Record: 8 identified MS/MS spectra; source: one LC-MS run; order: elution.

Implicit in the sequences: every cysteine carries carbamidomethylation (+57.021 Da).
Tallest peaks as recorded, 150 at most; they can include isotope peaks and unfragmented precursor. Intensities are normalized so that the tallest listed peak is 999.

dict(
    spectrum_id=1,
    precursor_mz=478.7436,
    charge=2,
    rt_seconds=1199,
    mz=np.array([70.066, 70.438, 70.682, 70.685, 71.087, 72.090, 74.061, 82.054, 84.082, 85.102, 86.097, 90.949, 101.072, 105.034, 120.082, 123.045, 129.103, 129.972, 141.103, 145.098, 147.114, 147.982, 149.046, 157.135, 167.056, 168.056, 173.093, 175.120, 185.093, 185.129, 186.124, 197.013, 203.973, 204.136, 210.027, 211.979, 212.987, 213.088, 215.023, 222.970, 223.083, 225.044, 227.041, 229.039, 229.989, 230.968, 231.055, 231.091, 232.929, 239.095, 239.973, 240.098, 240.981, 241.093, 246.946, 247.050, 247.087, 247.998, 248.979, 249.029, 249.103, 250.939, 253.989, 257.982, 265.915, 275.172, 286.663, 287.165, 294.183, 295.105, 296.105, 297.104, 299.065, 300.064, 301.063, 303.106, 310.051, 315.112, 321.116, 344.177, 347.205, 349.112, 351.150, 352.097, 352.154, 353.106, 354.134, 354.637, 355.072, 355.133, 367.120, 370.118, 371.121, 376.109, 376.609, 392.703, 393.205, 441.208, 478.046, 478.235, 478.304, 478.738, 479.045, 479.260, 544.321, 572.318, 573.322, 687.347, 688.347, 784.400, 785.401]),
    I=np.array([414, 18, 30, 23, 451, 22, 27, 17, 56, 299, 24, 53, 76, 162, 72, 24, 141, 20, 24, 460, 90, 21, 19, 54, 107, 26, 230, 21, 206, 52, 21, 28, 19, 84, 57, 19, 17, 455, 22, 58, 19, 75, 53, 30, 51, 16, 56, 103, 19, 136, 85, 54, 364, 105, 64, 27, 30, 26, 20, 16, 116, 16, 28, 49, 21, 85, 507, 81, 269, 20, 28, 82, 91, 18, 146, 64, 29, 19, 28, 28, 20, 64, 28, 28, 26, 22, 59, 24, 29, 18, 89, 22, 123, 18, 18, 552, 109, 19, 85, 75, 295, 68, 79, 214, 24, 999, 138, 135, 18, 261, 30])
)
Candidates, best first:
#1 TAPDPQTAR (0.95)
Peak labels: 572.318 y5, 392.703 y7²⁺, 286.663 y5²⁺, 145.098 a2, 70.066 immonium P, 784.400 y7, 173.093 b2, 573.322 y5 iso1, 687.347 y6, 393.205 y7²⁺ iso1, 287.165 y5²⁺ iso1, 101.072 immonium Q, 785.401 y7 iso1, 344.177 y6²⁺, 74.061 a1, 175.120 y1, 347.205 y3, 688.347 y6 iso1

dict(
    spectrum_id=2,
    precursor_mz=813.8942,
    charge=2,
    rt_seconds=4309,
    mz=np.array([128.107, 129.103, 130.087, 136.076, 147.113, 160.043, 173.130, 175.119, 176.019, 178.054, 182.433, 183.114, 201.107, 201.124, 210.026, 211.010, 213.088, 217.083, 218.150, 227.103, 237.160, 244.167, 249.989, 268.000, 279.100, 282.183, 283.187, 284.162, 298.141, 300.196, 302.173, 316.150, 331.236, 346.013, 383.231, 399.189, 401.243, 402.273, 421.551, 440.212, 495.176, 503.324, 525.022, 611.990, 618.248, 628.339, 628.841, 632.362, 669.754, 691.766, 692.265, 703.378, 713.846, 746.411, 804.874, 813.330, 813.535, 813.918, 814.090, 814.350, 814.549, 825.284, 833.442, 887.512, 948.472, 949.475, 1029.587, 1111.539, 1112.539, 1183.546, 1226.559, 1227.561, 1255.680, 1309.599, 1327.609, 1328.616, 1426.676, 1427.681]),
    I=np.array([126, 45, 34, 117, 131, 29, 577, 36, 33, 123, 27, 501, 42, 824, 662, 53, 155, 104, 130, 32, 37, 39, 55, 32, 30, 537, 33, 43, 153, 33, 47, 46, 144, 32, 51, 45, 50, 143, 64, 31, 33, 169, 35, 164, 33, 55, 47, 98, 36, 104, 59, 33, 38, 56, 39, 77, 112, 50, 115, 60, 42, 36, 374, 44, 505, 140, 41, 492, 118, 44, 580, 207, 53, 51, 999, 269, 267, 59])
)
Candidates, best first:
#1 VTVTDYDSNETALAK (0.99)
Peak labels: 1327.609 y12, 201.124 b2, 1226.559 y11, 173.130 a2, 282.183 b3-H2O, 948.472 y9, 183.114 b2-H2O, 1111.539 y10, 833.442 y8, 1328.616 y12 iso1, 1426.676 y13, 1227.561 y11 iso1, 503.324 y5, 298.141 VTD-H2O internal, 331.236 y3, 402.273 y4, 949.475 y9 iso1, 147.113 y1, 218.150 y2, 1112.539 y10 iso1, 136.076 immonium Y, 217.083 TD internal, 632.362 y6, 1427.681 y13 iso1, 746.411 y7, 1309.599 y12-H2O, 383.231 b4-H2O, 401.243 b4, 302.173 TVT internal, 316.150 VTD internal, 129.103 y1-H2O, 284.162 TVT-H2O internal, 713.846 y13²⁺, 130.087 y1-NH3, 283.187 b3-H2O iso1, 495.176 TDYD internal, 300.196 b3, 279.100 DY internal

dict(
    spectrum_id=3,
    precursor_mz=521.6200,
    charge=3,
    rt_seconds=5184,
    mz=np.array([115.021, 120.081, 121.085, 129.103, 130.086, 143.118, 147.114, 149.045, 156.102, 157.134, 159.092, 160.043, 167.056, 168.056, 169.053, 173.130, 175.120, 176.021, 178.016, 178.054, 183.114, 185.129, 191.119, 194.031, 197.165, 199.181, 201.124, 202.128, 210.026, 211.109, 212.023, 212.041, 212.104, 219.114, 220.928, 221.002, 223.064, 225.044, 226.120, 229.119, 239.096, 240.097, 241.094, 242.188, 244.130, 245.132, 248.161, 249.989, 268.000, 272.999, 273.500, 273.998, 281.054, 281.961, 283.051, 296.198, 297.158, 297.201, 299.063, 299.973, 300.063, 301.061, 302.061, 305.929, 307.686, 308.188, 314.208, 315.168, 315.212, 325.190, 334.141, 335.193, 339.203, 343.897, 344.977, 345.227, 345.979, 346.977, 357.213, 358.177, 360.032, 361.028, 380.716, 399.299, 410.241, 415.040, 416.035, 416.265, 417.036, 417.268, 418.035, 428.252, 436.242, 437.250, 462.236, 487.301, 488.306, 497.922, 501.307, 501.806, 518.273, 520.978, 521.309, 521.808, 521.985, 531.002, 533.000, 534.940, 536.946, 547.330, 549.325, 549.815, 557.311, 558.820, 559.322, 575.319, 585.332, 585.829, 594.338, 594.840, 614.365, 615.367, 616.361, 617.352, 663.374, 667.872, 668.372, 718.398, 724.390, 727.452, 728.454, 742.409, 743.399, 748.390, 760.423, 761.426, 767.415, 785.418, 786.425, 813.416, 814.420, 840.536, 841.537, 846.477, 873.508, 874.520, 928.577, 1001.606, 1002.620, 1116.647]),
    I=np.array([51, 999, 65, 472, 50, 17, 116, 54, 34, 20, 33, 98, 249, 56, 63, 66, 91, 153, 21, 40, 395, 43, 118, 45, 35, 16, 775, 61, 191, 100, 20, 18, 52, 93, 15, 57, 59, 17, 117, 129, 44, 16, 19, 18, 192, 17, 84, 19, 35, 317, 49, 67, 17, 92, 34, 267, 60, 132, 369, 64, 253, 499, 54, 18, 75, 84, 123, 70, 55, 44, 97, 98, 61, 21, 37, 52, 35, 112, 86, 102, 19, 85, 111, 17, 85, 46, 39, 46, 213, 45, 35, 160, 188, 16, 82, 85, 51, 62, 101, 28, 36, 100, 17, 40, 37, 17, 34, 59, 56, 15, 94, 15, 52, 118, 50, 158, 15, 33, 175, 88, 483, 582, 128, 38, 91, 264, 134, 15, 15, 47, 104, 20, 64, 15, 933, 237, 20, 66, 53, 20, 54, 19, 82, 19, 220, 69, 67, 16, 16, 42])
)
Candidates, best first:
#1 EVFADKLPNITSTK (0.99)
Peak labels: 120.081 immonium F, 760.423 y7, 201.124 a2, 129.103 y1-H2O, 667.872 y12²⁺, 761.426 y7 iso1, 873.508 y8, 436.242 y4, 594.338 y11²⁺, 428.252 y8-H2O²⁺, 668.372 y12²⁺ iso1, 229.119 b2, 558.820 y10²⁺, 147.114 y1, 380.716 y7²⁺, 358.177 b3-H2O, 501.307 y9²⁺, 211.109 b2-H2O, 335.193 y3, 334.141 FAD internal, 549.325 y5, 663.374 y6, 594.840 y11²⁺ iso1, 357.213 DKL internal, 248.161 y2, 462.236 FADK internal, 315.168 ADK internal, 874.520 y8 iso1, 785.418 b7-H2O, 121.085 immonium F iso1, 743.399 y7-NH3, 202.128 a2 iso1, 786.425 b7-H2O iso1, 559.322 y10²⁺ iso1, 130.086 y1-NH3, 325.190 LPN internal, 585.829 y11-NH3²⁺, 501.806 y9²⁺ iso1, 742.409 y7-H2O, 1001.606 y9, 437.250 y4 iso1, 549.815 y10-H2O²⁺, 585.332 y11-H2O²⁺

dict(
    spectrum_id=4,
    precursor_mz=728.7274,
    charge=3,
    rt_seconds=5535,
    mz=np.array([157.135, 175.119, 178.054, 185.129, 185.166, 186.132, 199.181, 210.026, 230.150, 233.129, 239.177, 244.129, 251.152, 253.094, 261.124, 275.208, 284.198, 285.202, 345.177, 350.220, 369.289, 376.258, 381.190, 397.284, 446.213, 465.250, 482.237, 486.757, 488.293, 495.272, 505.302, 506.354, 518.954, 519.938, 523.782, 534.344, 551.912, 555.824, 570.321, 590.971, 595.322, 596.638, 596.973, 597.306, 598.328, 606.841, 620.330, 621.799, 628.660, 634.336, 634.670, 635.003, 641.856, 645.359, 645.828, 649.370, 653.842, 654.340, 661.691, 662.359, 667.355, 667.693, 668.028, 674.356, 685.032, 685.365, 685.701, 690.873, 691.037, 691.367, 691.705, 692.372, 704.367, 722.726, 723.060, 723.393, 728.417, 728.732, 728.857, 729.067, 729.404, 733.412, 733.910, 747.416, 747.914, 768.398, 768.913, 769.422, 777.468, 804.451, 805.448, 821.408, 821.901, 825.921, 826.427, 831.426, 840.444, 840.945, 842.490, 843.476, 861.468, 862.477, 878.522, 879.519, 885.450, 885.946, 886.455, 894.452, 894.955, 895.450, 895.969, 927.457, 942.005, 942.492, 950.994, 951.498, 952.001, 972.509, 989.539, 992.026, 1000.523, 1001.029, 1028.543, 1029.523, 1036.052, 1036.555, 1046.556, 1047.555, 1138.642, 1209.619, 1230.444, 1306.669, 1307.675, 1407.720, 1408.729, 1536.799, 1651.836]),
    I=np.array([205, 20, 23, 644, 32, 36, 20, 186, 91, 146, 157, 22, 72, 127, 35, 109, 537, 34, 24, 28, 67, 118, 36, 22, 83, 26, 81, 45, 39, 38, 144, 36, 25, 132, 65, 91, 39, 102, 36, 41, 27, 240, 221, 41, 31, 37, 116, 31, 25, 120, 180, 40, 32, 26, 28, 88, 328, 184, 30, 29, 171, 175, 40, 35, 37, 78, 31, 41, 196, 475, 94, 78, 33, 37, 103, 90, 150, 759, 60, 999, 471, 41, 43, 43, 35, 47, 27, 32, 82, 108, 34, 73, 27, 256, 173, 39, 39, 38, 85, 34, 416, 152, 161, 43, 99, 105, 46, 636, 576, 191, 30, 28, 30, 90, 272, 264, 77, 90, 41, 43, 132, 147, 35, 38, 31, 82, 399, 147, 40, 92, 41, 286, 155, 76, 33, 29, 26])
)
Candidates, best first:
#1 IAVIHDKTPYGQGLADETKK (0.99)
Peak labels: 729.067 precursor³⁺ iso1, 728.732 precursor³⁺, 185.129 b2, 894.452 y16²⁺, 894.955 y16²⁺ iso1, 284.198 b3, 691.367 y6, 729.404 precursor³⁺ iso2, 861.468 y8, 1046.556 y10, 653.842 y12²⁺, 1306.669 y12, 950.994 y17²⁺, 951.498 y17²⁺ iso1, 825.921 y15²⁺, 157.135 a2, 691.037 y19³⁺, 895.450 y16²⁺ iso2, 654.340 y12²⁺ iso1, 634.670 y17³⁺ iso1, 667.693 y18³⁺ iso1, 826.427 y15²⁺ iso1, 667.355 y18³⁺, 878.522 b8, 1307.675 y12 iso1, 862.477 y8 iso1, 1001.029 y18²⁺ iso1, 1047.555 y10 iso1, 233.129 PY-CO internal, 505.302 y4, 1000.523 y18²⁺, 253.094 HD internal, 634.336 y17³⁺, 376.258 y3, 620.330 y5, 275.208 y2, 804.451 y7, 885.946 y16-H2O²⁺ iso1, 723.060 precursor-NH3³⁺, 885.450 y16-H2O²⁺, 1209.619 y11, 230.150 KT internal, 534.344 b5, 942.492 y17-NH3²⁺, 723.393 precursor-NH3³⁺ iso1, 972.509 y9-NH3, 649.370 b6, 777.468 b7, 482.237 HDKT internal, 692.372 y6 iso1, 952.001 y17²⁺ iso2, 1407.720 y13, 251.152 IH internal, 369.289 a4, 523.782 y10²⁺, 886.455 y16-H2O²⁺ iso2, 486.757 y9-NH3²⁺, 747.416 b14²⁺, 879.519 b8 iso1, 992.026 y18-NH3²⁺, 690.873 b13²⁺, 989.539 y9, 668.028 y18³⁺ iso2, 635.003 y17³⁺ iso2, 1138.642 b10, 488.293 b9²⁺, 840.444 b16²⁺, 1029.523 y10-NH3, 840.945 b16²⁺ iso1, 495.272 y9²⁺, 722.726 precursor-H2O³⁺, 381.190 HDK internal, 186.132 b2 iso1, 261.124 PY internal, 1028.543 y10-H2O, 747.914 b14²⁺ iso1, 805.448 y7 iso1, 285.202 b3 iso1, 1408.729 y13 iso1, 704.367 y13²⁺, 598.328 b11²⁺, 1036.052 y19²⁺, 942.005 y17-H2O²⁺, 662.359 b12²⁺, 350.220 VIH internal, 465.250 VIHD internal, 345.177 DKT internal, 244.129 DK internal, 397.284 b4

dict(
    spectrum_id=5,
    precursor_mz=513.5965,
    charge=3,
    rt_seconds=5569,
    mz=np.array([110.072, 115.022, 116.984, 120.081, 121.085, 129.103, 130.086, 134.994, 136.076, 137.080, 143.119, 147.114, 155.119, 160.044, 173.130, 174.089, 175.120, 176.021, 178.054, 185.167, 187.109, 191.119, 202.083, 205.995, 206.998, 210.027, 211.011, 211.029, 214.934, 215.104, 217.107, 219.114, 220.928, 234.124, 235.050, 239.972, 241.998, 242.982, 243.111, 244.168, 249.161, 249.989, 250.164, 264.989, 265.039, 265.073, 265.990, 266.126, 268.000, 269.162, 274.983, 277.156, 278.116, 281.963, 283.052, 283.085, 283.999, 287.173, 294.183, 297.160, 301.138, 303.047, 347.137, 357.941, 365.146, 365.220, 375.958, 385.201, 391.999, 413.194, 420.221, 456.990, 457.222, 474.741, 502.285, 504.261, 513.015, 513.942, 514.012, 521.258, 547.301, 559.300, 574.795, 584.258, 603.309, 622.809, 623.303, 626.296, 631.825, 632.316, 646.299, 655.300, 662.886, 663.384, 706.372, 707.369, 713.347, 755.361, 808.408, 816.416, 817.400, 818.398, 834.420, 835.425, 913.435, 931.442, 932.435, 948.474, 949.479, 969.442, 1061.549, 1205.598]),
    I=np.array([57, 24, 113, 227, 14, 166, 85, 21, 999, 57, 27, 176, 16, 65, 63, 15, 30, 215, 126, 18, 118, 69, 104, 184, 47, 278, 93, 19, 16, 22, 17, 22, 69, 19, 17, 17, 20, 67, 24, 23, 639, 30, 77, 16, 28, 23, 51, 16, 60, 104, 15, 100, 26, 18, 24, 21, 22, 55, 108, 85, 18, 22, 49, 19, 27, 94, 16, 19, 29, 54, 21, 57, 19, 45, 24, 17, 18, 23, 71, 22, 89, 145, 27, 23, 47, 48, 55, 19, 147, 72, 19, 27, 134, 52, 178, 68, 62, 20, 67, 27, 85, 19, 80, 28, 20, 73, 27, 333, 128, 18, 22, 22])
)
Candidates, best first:
#1 LYGGSINQFGHAFK (0.99)
Peak labels: 136.076 immonium Y, 249.161 a2, 948.474 y8, 120.081 immonium F, 706.372 y6, 147.114 y1, 129.103 y1-H2O, 631.825 y12²⁺, 559.300 y5, 949.479 y8 iso1, 294.183 y2, 202.083 GGS internal, 277.156 b2, 365.220 y3, 817.400 y7-NH3, 130.086 y1-NH3, 834.420 y7, 250.164 a2 iso1, 931.442 y8-NH3, 191.119 AF-CO internal, 707.369 y6 iso1, 713.347 y13²⁺, 110.072 immonium H, 137.080 immonium Y iso1, 623.303 b12²⁺, 413.194 FGHA internal, 622.809 y12-H2O²⁺, 603.309 y11²⁺, 474.741 y8²⁺, 835.425 y7 iso1, 365.146 YGGS internal, 574.795 y10²⁺, 278.116 YGG internal, 502.285 y4, 243.111 NQ internal, 219.114 AF internal, 1205.598 y11, 1061.549 y9, 818.398 y7-NH3 iso1, 266.126 GHA internal, 121.085 immonium F iso1

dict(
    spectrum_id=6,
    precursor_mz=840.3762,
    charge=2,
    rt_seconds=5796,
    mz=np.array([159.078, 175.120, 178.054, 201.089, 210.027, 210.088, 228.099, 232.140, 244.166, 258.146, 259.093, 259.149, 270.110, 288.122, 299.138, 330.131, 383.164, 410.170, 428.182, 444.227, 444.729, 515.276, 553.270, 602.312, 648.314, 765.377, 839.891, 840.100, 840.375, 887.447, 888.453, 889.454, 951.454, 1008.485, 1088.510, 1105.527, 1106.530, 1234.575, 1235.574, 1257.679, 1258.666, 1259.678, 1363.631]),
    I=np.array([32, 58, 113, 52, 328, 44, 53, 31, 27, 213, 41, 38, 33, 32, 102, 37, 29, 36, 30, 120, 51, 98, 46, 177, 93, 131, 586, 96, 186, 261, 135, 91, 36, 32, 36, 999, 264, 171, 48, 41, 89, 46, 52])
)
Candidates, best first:
#1 ASSAEEPGWYSPWGR (0.99)
Peak labels: 1105.527 y9, 1106.530 y9 iso1, 602.312 y5, 1234.575 y10, 765.377 y6, 299.138 b4-H2O, 515.276 y4, 175.120 y1, 228.099 b3-H2O, 1363.631 y11, 201.089 AE internal, 1235.574 y10 iso1, 553.270 y9²⁺, 259.093 EE internal, 330.131 AEE internal, 1088.510 y9-NH3, 951.454 y7, 270.110 SAE-H2O internal, 159.078 b2, 288.122 SAE internal, 1008.485 y8, 232.140 y2, 428.182 b5-H2O

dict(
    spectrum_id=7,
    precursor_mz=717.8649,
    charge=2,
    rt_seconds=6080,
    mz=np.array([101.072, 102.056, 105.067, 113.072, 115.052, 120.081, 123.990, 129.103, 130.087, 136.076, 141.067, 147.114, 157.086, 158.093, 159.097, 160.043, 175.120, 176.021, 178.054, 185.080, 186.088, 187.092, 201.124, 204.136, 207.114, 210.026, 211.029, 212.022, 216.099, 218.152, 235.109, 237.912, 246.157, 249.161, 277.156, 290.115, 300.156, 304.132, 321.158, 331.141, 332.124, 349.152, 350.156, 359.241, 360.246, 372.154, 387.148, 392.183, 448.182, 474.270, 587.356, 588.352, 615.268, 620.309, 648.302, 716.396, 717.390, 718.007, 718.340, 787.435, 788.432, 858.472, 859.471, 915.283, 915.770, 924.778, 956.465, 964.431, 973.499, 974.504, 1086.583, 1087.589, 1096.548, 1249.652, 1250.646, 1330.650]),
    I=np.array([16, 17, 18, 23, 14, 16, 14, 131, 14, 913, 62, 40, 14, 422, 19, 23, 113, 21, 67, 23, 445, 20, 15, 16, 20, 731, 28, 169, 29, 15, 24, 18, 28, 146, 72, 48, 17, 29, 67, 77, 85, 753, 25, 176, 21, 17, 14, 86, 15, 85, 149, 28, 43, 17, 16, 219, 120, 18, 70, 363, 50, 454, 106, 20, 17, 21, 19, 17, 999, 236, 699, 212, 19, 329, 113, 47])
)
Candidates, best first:
#1 NAYLDAAELDIAR (0.99)
Peak labels: 973.499 y9, 136.076 immonium Y, 349.152 b3, 1086.583 y10, 858.472 y8, 186.088 b2, 158.093 a2, 787.435 y7, 1249.652 y11, 974.504 y9 iso1, 1087.589 y10 iso1, 359.241 y3, 587.356 y5, 249.161 YL-CO internal, 175.120 y1, 1250.646 y11 iso1, 859.471 y8 iso1, 392.183 YLD internal, 474.270 y4, 332.124 b3-NH3, 331.141 b3-H2O, 277.156 YL internal, 321.158 a3, 788.432 y7 iso1, 246.157 y2, 350.156 b3 iso1, 235.109 AY internal, 360.246 y3 iso1, 187.092 b2 iso1, 207.114 AY-CO internal, 956.465 y9-NH3, 159.097 a2 iso1, 102.056 immonium E, 300.156 LDA internal, 620.309 a6, 648.302 b6

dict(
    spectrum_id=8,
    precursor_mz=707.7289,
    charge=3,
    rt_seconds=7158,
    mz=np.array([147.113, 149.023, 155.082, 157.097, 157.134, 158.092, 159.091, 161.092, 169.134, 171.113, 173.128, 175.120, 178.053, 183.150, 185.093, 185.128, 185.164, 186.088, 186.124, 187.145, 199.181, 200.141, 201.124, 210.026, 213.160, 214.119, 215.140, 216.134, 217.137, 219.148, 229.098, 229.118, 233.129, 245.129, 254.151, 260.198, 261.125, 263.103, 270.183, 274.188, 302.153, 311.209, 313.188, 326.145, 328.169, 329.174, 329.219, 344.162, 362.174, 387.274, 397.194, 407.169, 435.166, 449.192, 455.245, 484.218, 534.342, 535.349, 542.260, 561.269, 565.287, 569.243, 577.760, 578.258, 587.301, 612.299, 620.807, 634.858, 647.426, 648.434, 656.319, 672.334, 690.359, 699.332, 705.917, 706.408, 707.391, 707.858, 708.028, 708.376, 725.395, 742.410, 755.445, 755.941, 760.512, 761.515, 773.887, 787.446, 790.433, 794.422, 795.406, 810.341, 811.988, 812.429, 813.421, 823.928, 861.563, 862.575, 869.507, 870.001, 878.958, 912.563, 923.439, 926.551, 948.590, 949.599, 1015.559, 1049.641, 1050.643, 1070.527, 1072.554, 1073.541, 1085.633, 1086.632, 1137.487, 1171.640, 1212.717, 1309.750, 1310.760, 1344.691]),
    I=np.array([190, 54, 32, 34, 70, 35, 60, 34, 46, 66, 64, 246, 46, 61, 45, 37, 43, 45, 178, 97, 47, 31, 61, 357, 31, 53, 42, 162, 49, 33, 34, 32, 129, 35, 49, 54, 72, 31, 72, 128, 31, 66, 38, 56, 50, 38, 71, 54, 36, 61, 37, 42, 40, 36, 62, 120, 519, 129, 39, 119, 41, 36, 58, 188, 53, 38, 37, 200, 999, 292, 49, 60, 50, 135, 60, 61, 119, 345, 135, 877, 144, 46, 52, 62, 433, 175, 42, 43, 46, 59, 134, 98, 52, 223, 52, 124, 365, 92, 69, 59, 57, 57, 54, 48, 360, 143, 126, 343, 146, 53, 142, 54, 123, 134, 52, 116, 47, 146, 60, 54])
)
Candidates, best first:
#1 SKLPNNASPYTSTIIFLVR (0.99)
Peak labels: 647.426 y5, 534.342 y4, 760.512 y6, 861.563 y7, 948.590 y8, 1049.641 y9, 648.434 y5 iso1, 175.120 y1, 812.429 b8, 761.515 y6 iso1, 216.134 b2, 1309.750 y11, 1050.643 y9 iso1, 725.395 b7, 949.599 y8 iso1, 1072.554 b10, 795.406 b8-NH3, 233.129 PY-CO internal, 535.349 y4 iso1, 274.188 y2, 484.218 PNNAS internal, 187.145 TI-CO internal, 261.125 PY internal, 329.219 b3, 311.209 b3-H2O, 455.245 b9²⁺, 387.274 y3, 1310.760 y11 iso1, 672.334 b13-H2O²⁺, 794.422 b15²⁺, 326.145 PNN internal, 344.162 PYT-H2O internal, 587.301 b11²⁺, 217.137 b2 iso1, 1212.717 y10, 185.093 SP internal, 186.088 NA internal, 185.164 LV-CO internal, 215.140 TI internal, 362.174 PYT internal, 158.092 y1-NH3, 157.097 SP-CO internal, 213.160 LV internal
Another precursor seems to contribute: FPGVDILLGPEMK, 2+, precursor 708.38. Ions: 147.113 y1, 245.129 b2, 302.153 b3, 561.269 y5, 787.446 y7, 1015.559 y9, 1171.640 y11

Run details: The protease used was trypsin. Mass spectrometer used: Q Exactive.